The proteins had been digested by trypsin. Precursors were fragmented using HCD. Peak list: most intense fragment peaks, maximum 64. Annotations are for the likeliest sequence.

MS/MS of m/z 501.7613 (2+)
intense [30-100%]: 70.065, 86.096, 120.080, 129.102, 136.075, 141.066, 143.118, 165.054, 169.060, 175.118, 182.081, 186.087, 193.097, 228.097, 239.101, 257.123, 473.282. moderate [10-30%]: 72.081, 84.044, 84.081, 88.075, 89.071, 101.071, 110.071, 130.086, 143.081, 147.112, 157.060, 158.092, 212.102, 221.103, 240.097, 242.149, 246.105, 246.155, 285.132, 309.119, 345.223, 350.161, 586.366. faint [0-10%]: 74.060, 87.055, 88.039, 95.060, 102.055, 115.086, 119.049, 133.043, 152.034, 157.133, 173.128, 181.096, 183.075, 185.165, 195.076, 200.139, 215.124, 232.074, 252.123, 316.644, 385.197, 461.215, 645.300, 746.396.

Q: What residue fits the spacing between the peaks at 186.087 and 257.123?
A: Here the gap is 71.036, a match for alanine (A) with its residue mass of 71.037.

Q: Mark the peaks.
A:
175.118	y1
246.155	y2
345.223	y3
473.282	y4
586.366	y5
746.396	y6
186.087	b2
257.123	b3
169.060	b2-NH3
240.097	b3-NH3
158.092	a2
72.081	imm(V)
84.044	imm(Q-NH3)
86.096	imm(L/I)
87.055	imm(N)
101.071	imm(Q)
133.043	imm(C(cam))

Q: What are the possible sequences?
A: ANAC[Carbamidomethyl]LQVAR 99%

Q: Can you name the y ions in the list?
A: y1, y2, y3, y4, y5 and y6.

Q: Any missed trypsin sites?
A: No.

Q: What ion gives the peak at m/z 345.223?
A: Ion y3 is the peak at m/z 345.223: the last 3 residues (VAR), charge 1+.